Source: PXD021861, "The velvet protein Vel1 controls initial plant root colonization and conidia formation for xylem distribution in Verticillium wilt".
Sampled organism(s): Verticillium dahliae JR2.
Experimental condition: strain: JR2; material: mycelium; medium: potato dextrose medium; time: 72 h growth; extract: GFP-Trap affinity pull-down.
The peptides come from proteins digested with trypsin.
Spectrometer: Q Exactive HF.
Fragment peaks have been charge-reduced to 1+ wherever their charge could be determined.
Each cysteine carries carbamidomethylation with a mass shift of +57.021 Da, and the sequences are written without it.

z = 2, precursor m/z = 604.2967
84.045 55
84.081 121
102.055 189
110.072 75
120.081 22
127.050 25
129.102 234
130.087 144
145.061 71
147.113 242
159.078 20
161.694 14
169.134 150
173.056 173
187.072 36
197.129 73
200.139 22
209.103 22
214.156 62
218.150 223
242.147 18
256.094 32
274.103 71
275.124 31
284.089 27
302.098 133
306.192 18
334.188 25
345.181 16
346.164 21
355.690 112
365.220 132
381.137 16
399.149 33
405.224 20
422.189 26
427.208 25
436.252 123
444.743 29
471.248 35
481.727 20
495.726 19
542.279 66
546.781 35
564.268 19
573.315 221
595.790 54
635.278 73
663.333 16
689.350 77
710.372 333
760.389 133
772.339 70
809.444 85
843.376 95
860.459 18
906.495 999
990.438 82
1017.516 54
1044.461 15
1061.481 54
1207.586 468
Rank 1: N(+0.98)GEPVHHAFAK
Reliability: secure
Calculated monoisotopic mass: 1206.5782 Da | Measured neutral mass: 1206.579 Da
Peak assignments: 906.495 is y8, 1207.586 is precursor, 710.372 is y6, 147.113 is y1, 129.102 is y1-18, 218.150 is y2, 573.315 is y5, 102.055 is immonium E, 173.056 is b2, 169.134 is int. PV-28, 130.087 is y1-17, 302.098 is b3, 365.220 is y3, 436.252 is y4, 84.081 is immonium K-17, 355.690 is y6^2+, 843.376 is b8, 809.444 is y7, 990.438 is b9, 689.350 is int. PVHHAF, 110.072 is immonium H, 635.278 is b6, 197.129 is int. PV, 274.103 is a3, 145.061 is a2, 772.339 is b7, 542.279 is int. PVHHA, 84.045 is immonium E-18, 595.790 is precursor-17^2+, 1061.481 is b10, 1017.516 is y9-18, 187.072 is int. GE, 546.781 is y10^2+, 471.248 is int. PVHH, 399.149 is b4, 275.124 is int. HH, 284.089 is b3-18, 422.189 is b8^2+, 427.208 is int. HAFA, 334.188 is int. PVH, 120.081 is immonium F, 200.139 is y2-18, 209.103 is int. HA, 346.164 is int. HHA, 159.078 is int. GE-28, 405.224 is y7^2+, 495.726 is b9^2+, 381.137 is b4-18, 1044.461 is b10-17